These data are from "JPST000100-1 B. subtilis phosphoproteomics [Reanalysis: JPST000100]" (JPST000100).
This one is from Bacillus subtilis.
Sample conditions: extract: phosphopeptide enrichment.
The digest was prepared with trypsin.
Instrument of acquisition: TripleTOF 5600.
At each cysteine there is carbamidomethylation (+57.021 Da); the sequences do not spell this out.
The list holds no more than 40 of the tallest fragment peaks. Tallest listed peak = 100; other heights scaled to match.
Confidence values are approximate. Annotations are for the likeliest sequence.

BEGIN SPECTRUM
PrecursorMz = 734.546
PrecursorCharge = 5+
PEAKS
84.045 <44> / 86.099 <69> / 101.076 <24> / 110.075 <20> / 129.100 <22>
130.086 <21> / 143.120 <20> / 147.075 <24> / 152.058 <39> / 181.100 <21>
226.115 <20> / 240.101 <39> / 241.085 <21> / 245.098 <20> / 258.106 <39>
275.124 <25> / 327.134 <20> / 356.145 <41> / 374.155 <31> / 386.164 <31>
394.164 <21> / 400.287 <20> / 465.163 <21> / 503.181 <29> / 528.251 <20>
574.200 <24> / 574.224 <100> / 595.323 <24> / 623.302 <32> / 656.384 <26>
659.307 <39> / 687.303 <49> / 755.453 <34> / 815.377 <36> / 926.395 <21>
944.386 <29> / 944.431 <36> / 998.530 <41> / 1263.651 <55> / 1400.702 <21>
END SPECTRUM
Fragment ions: 84.045 immonium E-18 | 86.099 immonium L/I | 130.086 y1-17 | 245.098 b2 | 275.124 int HH | 356.145 int PEE | 503.181 b4 | 574.224 b5 | 623.302 b6-64 | 656.384 y5 | 659.307 a6 | 687.303 b6 | 755.453 y6 | 815.377 b7 | 926.395 b8-18 | 944.386 b8 | 998.530 y8 | 1263.651 y10 | 1400.702 y11
Leading candidate: M(+15.99)PEEAIQEIAVSSSEEQEQHHHQNEVQQRPK
Match probability: 90%
Chemical formula: C151H238N48O57S; Calculated mass: 3667.6921 Da; Matched intensity: 58%; Organism: Bacillus subtilis; Neutral mass: 3667.694 Da